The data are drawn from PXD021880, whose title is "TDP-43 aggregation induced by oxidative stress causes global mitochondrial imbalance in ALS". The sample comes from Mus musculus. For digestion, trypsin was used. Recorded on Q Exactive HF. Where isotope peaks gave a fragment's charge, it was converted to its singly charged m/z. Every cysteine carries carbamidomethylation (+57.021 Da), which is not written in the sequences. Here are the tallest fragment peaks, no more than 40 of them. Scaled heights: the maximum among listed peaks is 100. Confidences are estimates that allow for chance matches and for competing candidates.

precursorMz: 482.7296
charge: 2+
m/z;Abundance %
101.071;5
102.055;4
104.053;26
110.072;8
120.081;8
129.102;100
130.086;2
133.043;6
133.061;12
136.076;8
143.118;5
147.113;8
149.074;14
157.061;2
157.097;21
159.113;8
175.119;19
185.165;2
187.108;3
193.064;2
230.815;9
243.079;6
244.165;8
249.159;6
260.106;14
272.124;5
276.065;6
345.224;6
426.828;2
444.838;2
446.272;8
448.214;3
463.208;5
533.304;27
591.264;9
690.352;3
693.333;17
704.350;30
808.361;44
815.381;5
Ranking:
1. GVDCSTGLR | 99%
Mods: only the fixed ones
Formula: C37H65N13O15S
Error: +0.3 ppm
Intensity explained: 54%
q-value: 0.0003
From protein: Kinesin-like protein KIFC3 (Kifc3, O35231)
Residues: 655-663
Measured neutral mass: 963.445 Da
Residues the ladder does not order: G1-V2, G7-L8
Ions assigned: {"175.119": "y1", "345.224": "y3", "446.272": "y4", "533.304": "y5", "693.333": "y6", "808.361": "y7", "157.097": "b2", "272.124": "b3", "129.102": "a2", "276.065": "DC internal", "133.043": "immonium C(cam)"}